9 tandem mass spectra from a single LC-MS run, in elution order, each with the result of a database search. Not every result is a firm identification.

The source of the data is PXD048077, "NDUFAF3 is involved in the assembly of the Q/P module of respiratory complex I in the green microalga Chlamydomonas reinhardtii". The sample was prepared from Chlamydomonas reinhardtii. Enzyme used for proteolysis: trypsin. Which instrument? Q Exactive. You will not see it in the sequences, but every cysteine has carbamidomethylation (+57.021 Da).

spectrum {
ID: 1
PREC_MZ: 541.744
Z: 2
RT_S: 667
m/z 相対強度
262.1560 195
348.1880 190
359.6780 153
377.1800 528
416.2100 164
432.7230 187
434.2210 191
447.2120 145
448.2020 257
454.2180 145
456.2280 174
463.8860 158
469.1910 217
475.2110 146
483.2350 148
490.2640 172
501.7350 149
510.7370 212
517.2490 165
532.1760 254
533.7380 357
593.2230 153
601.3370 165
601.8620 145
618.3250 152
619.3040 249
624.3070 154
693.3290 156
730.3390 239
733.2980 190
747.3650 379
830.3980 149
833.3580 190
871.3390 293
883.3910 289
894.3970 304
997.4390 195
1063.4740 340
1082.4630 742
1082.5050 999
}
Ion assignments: 262.1560 = y2 | 377.1800 = y3 | 490.2640 = y4 | 619.3040 = y5 | 747.3650 = y6 | 894.3970 = y7 | 593.2230 = b5 | 730.3390 = y6-NH3 | 830.3980 = y7-CH4SO
Call: STM[Oxidation]QELN[Deamidated]SR [90%]
Calculated monoisotopic mass: 1081.4710 Da
Residues whose order the peaks leave open: S1-T2, S8-R9

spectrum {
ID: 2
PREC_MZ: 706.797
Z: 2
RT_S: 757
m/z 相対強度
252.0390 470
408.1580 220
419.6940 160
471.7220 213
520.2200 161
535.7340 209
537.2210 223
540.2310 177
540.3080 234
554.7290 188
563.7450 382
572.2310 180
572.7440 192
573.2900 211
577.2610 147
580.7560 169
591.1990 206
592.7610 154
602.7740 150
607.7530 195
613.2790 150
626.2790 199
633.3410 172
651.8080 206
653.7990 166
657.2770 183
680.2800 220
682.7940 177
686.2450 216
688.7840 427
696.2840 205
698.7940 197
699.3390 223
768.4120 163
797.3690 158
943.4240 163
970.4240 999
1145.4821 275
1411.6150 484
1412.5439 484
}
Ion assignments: 613.2790 = y6 | 970.4240 = b10 | 572.7440 = b12++ | 520.2200 = b11-H2O++ | 563.7450 = b12-H2O++ | 607.7530 = b13-NH3++
Call: SEQHGSSSGLSSSY [60%] / something unlisted [40%]

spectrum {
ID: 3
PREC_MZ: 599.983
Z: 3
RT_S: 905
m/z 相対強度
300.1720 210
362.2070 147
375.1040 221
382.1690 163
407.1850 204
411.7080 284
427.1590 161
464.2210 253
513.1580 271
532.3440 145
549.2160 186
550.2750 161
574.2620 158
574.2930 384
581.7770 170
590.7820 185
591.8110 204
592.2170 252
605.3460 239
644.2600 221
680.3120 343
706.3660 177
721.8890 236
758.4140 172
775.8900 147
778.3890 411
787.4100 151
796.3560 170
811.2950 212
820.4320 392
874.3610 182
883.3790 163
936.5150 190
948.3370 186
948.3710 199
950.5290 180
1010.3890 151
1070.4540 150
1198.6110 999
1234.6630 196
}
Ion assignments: 362.2070 = y3 | 950.5290 = y8 | 820.4320 = y15++ | 680.3120 = b7 | 775.8900 = b15++
Call: ASQAAHNPAVFVDKNTK [60%] / something unlisted [40%]

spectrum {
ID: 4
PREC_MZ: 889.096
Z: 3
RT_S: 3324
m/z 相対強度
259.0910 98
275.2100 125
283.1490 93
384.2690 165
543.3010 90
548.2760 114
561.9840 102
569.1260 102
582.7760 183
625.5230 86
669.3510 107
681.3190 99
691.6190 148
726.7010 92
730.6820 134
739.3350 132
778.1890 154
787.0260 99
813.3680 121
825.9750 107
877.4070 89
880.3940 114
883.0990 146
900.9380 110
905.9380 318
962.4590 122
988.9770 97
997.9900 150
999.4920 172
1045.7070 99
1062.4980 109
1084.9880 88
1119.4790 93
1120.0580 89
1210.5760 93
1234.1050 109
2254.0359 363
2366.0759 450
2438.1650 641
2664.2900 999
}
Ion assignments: 275.2100 = y2 | 548.2760 = y8++ | 669.3510 = y10++ | 962.4590 = y15++ | 997.9900 = y16++ | 1062.4980 = y17++ | 2366.0759 = y19 | 905.9380 = b16++ | 988.9770 = y16-H2O++ | 1210.5760 = y20-NH3++ | 883.0990 = parent-NH3+++ | 2664.2900 = parent
Call: VQALEEAN[Deamidated]NDLENKIQDWYDKK picked at isotope +1 [45%] / VQ[Deamidated]ALEEANN[Deamidated]DLENKIQDWYDKK [20%] / VQ[Deamidated]ALEEAN[Deamidated]NDLENKIQDWYDKK [20%] / something unlisted [15%]

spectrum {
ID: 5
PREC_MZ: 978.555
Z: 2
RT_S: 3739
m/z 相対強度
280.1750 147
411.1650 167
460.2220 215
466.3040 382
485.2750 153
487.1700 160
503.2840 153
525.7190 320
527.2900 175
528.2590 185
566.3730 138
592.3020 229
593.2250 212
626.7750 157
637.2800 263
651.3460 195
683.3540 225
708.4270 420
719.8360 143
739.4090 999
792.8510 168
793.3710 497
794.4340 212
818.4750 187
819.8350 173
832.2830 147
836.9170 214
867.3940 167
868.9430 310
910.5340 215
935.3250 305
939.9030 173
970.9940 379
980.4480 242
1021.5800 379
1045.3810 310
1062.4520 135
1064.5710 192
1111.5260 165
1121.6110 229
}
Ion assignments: 739.4090 = y6 | 466.3040 = b5 | 708.4270 = b7 | 1021.5800 = b11 | 527.2900 = y4-H2O | 818.4750 = b9-H2O
Call: PLVGVLEGAGQPVPPELQR [55%] / something unlisted [45%]

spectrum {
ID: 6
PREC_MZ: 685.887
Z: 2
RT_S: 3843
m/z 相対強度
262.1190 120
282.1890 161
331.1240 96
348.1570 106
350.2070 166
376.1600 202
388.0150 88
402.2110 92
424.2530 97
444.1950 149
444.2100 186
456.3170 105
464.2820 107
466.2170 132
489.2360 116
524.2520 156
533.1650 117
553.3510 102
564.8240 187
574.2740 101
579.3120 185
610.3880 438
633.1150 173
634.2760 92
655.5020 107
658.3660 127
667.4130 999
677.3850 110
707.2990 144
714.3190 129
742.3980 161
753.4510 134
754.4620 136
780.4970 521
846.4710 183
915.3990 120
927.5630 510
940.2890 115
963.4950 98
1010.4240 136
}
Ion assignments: 456.3170 = y4 | 610.3880 = y6 | 667.4130 = y7 | 780.4970 = y8 | 927.5630 = y9 | 464.2820 = y9++ | 331.1240 = b4 | 444.2100 = b5
Call: GN[Deamidated]GTIFLGGPPLVK [85%] / something unlisted [15%]
Calculated monoisotopic mass: 1369.7606 Da
Residues whose order the peaks leave open: G1-T4, G9-P10, P11-K14

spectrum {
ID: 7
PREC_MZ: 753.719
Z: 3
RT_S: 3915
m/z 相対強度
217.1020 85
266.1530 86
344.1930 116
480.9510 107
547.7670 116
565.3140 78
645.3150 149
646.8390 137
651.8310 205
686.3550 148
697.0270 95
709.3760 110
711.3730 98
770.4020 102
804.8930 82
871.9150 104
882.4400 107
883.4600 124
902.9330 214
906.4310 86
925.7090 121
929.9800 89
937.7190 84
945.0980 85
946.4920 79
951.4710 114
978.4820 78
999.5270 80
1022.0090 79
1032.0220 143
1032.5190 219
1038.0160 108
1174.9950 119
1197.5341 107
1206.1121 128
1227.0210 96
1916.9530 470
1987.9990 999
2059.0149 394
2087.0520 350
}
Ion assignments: none made
Call: unassigned

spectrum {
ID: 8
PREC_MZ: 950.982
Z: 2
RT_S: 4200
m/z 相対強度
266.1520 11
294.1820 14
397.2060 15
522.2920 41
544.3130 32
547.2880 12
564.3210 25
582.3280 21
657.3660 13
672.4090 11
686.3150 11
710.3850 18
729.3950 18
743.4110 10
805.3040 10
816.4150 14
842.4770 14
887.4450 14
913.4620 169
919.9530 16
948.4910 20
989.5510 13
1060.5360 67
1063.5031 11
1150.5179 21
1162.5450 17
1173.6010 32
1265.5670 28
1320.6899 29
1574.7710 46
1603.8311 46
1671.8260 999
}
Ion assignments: none made
Call: none found

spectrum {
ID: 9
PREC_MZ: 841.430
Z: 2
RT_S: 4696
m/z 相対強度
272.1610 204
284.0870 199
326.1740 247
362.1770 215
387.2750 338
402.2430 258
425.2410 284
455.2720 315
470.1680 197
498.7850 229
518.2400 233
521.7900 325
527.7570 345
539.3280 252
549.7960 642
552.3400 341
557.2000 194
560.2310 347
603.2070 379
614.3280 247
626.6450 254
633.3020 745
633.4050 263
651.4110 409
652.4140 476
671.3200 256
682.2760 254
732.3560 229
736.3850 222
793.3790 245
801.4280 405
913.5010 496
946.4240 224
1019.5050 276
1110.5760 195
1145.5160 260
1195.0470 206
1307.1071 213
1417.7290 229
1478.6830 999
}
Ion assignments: 425.2410 = b4 | 651.4110 = b6 | 913.5010 = b8 | 362.1770 = y3-H2O | 633.4050 = b6-H2O
Call: VPVEIIFDQGFGDVF [60%] / something unlisted [40%]